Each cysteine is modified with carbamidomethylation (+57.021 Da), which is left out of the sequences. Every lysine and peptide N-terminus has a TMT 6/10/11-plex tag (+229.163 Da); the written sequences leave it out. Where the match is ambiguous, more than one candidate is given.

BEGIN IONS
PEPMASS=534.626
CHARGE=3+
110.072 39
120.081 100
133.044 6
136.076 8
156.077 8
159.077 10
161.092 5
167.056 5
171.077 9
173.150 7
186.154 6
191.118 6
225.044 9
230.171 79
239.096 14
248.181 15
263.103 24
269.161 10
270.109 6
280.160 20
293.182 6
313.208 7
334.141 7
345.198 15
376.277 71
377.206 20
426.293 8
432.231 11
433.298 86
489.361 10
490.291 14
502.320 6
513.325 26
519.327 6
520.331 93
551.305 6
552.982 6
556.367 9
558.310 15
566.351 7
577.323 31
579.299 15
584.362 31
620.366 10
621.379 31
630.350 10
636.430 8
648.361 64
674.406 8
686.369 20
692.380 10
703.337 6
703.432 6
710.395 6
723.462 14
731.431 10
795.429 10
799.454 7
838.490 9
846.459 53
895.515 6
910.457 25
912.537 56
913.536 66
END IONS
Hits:
  M(+15.99)LSAFN(+0.98)ATSGK: confident
Modified residues: oxidation on M1 and deamidation on N6
Elemental formula: C64[13C]8H118N14[15N]2O22S
Calculated mass: 1600.8536 Da
Matched intensity: 62%
Bonds covered: 10 of 10
Precursor neutral mass: 1600.856 Da
Matched peaks: 376.277 (y1), 433.298 (y2), 520.331 (y3), 621.379 (y4), 377.206 (b1), 490.291 (b2), 577.323 (b3), 648.361 (b4), 795.429 (b5), 910.457 (b6), 502.320 (y3-H2O), 674.406 (y5-H2O), 426.293 (b2-CH4SO), 513.325 (b3-CH4SO), 584.362 (b4-CH4SO), 630.350 (b4-H2O), 731.431 (b5-CH4SO), 846.459 (b6-CH4SO), 620.366 (a4), 159.077 (internal SA), 263.103 (internal FN(+0.98)), 334.141 (internal AFN(+0.98)), 120.081 (F immonium), 230.171 (intact tag)

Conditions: The sample originates from Mus musculus. Sample details: strain: C57BL/6J; material: pancreatic islets.